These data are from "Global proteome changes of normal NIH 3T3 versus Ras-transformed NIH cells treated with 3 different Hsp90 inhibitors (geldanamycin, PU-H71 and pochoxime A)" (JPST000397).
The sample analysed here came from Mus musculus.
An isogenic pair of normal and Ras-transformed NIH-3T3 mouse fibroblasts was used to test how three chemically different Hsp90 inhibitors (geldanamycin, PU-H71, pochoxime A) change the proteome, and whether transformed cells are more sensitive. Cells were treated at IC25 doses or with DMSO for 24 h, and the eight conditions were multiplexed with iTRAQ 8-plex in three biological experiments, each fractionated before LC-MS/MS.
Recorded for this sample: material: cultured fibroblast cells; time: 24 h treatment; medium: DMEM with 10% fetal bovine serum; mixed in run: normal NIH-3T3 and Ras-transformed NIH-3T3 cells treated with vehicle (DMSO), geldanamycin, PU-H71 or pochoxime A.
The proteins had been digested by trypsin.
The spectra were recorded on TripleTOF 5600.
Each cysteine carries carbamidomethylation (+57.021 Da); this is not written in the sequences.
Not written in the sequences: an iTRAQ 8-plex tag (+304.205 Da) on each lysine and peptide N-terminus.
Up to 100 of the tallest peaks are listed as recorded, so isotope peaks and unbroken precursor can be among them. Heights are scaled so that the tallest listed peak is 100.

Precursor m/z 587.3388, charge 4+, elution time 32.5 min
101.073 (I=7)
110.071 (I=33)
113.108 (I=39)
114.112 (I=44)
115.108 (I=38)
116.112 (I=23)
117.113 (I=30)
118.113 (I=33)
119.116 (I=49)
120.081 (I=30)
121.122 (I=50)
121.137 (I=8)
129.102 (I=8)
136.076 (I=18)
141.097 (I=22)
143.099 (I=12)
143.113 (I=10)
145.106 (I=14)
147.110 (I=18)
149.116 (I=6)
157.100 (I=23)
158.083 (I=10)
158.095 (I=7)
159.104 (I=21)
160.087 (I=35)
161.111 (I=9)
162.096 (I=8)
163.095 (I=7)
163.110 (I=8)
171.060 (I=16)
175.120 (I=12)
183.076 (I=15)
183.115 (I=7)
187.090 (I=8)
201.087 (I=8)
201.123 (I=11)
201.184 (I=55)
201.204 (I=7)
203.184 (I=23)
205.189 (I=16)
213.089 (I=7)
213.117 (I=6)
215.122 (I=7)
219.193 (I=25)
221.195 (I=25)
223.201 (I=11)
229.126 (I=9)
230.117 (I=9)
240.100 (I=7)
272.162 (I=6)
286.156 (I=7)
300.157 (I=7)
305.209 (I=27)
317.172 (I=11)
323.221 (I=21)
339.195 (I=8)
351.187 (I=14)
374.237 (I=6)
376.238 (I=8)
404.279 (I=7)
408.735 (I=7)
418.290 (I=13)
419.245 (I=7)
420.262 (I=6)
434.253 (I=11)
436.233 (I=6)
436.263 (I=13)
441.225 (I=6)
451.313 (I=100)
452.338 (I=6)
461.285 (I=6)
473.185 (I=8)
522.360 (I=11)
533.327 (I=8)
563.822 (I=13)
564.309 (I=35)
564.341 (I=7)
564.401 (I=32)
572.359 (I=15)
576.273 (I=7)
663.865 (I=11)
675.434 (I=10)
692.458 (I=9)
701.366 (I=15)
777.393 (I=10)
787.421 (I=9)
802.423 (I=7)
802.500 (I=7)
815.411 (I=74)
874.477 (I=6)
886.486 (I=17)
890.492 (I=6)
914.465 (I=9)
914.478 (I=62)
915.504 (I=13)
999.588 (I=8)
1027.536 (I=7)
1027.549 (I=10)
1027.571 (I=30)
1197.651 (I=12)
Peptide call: MQHNVLVAEVTQQLK (prob. 0.99)
Elemental formula: C89[13C]14H176N28[15N]2O29S; Monoisotopic mass: 2345.3351 Da; Error: -3.8 ppm; Explained intensity: 49%; Bond coverage: 12 of 14; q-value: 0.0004; Precursor neutral mass: 2345.326 Da
Labelled peaks: immonium H 110.071; tag reporter 113.108; tag reporter 114.112; tag reporter 115.108; tag reporter 116.112; tag reporter 117.113; tag reporter 118.113; tag reporter 119.116; tag reporter 121.122; intact tag 305.209; b3 2+ 351.187; y1 451.313; y5 2+ 461.285; b7 2+ 563.822; b2 564.309; y2 564.401; b9 2+ 663.865; y3-NH3 675.434; y3 692.458; b3 701.366; y4-H2O 802.500; b4 815.411; a5 886.486; b5 914.478; b6 1027.571; b8 1197.651